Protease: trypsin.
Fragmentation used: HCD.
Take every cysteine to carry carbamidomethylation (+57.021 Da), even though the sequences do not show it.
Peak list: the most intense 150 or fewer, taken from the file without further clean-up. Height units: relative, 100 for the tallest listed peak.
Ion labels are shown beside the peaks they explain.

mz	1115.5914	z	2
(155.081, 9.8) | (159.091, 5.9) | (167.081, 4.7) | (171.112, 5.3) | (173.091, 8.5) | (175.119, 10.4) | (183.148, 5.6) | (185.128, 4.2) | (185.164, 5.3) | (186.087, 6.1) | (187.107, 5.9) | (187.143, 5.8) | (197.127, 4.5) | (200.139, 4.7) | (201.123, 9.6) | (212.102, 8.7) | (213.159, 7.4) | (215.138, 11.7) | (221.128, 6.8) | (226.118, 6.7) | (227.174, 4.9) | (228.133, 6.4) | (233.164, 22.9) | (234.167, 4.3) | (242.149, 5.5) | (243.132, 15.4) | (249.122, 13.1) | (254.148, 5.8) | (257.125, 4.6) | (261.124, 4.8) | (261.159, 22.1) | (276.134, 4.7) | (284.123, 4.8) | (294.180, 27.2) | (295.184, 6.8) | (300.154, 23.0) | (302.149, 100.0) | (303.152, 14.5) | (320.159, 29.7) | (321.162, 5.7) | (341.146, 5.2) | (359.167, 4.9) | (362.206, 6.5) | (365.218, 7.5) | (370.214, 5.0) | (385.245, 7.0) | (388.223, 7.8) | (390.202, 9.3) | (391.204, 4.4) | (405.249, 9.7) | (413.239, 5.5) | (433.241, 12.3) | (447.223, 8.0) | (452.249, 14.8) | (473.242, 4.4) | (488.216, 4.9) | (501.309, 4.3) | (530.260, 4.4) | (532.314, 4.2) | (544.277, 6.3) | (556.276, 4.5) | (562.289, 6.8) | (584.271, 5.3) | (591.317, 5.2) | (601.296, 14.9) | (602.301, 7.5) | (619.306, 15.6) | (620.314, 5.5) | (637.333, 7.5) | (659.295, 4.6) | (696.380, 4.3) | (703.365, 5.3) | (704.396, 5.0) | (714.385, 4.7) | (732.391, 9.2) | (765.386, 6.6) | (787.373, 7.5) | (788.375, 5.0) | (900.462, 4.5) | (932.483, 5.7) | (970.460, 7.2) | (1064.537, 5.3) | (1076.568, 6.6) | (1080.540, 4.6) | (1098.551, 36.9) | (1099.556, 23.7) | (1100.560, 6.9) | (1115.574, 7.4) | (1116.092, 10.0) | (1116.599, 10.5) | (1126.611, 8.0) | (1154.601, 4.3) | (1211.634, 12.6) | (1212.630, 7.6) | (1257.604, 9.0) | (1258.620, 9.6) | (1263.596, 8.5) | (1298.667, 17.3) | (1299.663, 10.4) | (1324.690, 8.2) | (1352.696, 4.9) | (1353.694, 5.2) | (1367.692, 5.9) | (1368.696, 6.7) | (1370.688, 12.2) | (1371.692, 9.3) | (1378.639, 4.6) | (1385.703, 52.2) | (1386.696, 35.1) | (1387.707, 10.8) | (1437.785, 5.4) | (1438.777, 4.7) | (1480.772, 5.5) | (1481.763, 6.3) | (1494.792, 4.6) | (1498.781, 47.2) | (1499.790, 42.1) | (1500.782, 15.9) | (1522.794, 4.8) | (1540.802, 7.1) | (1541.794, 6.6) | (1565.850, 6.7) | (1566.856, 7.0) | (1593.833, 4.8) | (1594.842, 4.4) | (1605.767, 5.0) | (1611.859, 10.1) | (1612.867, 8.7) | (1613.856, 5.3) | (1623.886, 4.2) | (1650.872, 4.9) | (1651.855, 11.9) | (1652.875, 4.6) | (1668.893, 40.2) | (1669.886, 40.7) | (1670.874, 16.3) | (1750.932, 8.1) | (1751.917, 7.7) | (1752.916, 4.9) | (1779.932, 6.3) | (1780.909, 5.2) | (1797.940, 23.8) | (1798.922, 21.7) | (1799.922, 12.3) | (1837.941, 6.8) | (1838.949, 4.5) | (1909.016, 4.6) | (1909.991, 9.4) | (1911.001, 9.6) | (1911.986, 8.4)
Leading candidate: unassigned
Measured neutral mass: 2229.168 Da